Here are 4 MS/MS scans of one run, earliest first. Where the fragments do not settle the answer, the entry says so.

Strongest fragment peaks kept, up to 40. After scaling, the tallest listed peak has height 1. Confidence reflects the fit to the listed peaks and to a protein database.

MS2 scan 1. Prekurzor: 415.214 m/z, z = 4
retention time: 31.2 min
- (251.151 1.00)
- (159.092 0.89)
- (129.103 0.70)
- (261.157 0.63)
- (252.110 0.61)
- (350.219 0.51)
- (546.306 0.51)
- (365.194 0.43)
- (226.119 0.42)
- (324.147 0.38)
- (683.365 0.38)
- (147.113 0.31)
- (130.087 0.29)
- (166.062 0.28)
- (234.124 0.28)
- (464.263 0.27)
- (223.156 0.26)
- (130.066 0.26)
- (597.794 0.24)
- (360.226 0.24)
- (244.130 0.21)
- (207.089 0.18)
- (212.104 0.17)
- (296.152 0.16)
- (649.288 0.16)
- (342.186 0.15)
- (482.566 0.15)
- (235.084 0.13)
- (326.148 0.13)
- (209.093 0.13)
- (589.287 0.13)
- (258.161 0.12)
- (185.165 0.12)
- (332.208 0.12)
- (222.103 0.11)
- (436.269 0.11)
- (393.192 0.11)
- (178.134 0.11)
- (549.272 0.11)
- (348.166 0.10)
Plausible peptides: {"VLHNPNNWHWVNK": 0.99}
Matched intensity: 81%
Bonds covered: 9 of 12
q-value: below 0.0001
Ions assigned:
- (251.151 1.00) int. LH
- (159.092 0.89) Imm-W
- (129.103 0.70) y1-H2O
- (261.157 0.63) y2
- (252.110 0.61) int. HN
- (350.219 0.51) b3
- (546.306 0.51) y4
- (365.194 0.43) int. LHN
- (226.119 0.42) ?
- (324.147 0.38) int. WH
- (683.365 0.38) y5
- (147.113 0.31) y1
- (130.087 0.29) y1-NH3
- (166.062 0.28) ?
- (234.124 0.28) ?
- (464.263 0.27) b4
- (223.156 0.26) int. LH-CO
- (130.066 0.26) ?
- (597.794 0.24) y9 2+
- (360.226 0.24) y3
- (244.130 0.21) y2-NH3
- (207.089 0.18) ?
- (212.104 0.17) int. NP
- (296.152 0.16) int. WH-CO
- (649.288 0.16) int. PNNWH
- (342.186 0.15) y5 2+
- (482.566 0.15) y11 3+
- (235.084 0.13) ?
- (326.148 0.13) int. NPN
- (209.093 0.13) ?
- (589.287 0.13) y9-NH3 2+
- (258.161 0.12) ?
- (185.165 0.12) a2
- (332.208 0.12) b3-H2O
- (222.103 0.11) ?
- (436.269 0.11) a4
- (393.192 0.11) ?
- (178.134 0.11) ?
- (549.272 0.11) y8 2+
- (348.166 0.10) ?

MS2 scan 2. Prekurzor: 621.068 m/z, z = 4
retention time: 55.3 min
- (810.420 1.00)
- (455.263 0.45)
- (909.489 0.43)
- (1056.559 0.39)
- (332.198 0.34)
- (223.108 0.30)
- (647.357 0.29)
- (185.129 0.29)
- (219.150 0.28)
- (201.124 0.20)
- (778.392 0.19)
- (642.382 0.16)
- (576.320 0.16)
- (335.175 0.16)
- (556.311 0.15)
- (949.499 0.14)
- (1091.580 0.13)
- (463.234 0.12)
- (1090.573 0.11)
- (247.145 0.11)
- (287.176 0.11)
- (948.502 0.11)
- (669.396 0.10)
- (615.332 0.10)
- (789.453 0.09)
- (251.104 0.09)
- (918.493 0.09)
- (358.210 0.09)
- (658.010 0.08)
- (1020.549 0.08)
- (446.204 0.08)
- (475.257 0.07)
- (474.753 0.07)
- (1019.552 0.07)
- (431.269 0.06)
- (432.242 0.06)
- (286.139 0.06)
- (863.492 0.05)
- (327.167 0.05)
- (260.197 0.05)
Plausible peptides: no confident match
A peptide near this m/z would explain some peaks: RLDMVYLGAAVLTPPGGK (3+, m/z 620.01): y4 358.21, y5 455.26, y6 556.31, b5 615.33, y7 669.40, b6 778.39, b8 948.50, b10 1090.57

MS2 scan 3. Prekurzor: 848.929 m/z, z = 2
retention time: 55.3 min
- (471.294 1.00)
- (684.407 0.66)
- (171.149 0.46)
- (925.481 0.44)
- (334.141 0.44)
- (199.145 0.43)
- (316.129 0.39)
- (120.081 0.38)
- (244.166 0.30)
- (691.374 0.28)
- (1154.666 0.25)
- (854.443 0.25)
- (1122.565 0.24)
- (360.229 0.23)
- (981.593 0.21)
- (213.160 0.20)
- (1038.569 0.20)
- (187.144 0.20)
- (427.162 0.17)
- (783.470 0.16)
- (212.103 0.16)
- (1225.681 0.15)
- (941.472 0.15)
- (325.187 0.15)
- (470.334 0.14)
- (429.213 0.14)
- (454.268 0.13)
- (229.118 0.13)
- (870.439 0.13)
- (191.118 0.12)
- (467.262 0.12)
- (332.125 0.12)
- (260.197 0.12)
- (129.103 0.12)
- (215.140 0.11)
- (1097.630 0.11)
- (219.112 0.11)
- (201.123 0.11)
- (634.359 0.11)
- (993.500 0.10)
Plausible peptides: {"FADIQSAYEILSDPK": 0.45, "another sequence or form": 0.55}
Ions assigned:
- (471.294 1.00) ?
- (684.407 0.66) ?
- (171.149 0.46) ?
- (925.481 0.44) ?
- (334.141 0.44) b3
- (199.145 0.43) ?
- (316.129 0.39) b3-H2O
- (120.081 0.38) Imm-F
- (244.166 0.30) y2
- (691.374 0.28) ?
- (1154.666 0.25) ?
- (854.443 0.25) ?
- (1122.565 0.24) y10
- (360.229 0.23) ?
- (981.593 0.21) ?
- (213.160 0.20) ?
- (1038.569 0.20) ?
- (187.144 0.20) ?
- (427.162 0.17) ?
- (783.470 0.16) ?
- (212.103 0.16) ?
- (1225.681 0.15) ?
- (941.472 0.15) ?
- (325.187 0.15) ?
- (470.334 0.14) ?
- (429.213 0.14) b4-H2O
- (454.268 0.13) ?
- (229.118 0.13) ?
- (870.439 0.13) ?
- (191.118 0.12) a2
- (467.262 0.12) ?
- (332.125 0.12) ?
- (260.197 0.12) ?
- (129.103 0.12) y1-H2O
- (215.140 0.11) ?
- (1097.630 0.11) ?
- (219.112 0.11) b2
- (201.123 0.11) ?
- (634.359 0.11) ?
- (993.500 0.10) ?

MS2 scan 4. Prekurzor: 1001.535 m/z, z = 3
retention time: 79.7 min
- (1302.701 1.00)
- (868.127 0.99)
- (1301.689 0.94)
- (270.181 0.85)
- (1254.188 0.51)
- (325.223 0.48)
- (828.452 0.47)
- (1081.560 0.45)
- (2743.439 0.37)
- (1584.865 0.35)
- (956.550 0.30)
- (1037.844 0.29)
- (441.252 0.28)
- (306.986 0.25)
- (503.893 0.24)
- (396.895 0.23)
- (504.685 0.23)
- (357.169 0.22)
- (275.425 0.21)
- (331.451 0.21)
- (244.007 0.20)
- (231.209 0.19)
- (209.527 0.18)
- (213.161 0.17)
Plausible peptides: {"VLGMPPFVADFLMGGVSAAVSKTAAAPIER": 0.60, "another sequence or form": 0.40}
Ions assigned:
- (1302.701 1.00) ?
- (868.127 0.99) ?
- (1301.689 0.94) y26 2+
- (270.181 0.85) b3
- (1254.188 0.51) ?
- (325.223 0.48) ?
- (828.452 0.47) y8
- (1081.560 0.45) y22 2+
- (2743.439 0.37) ?
- (1584.865 0.35) y17
- (956.550 0.30) y9
- (1037.844 0.29) ?
- (441.252 0.28) int. PPFV
- (306.986 0.25) ?
- (503.893 0.24) ?
- (396.895 0.23) ?
- (504.685 0.23) ?
- (357.169 0.22) ?
- (275.425 0.21) ?
- (331.451 0.21) ?
- (244.007 0.20) ?
- (231.209 0.19) ?
- (209.527 0.18) ?
- (213.161 0.17) b2

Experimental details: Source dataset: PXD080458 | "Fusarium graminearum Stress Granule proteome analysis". The sample under study is from Fusarium graminearum. Sample details: extract: stress granule-enriched fraction. Protease used: trypsin. The measurements were made on Q Exactive.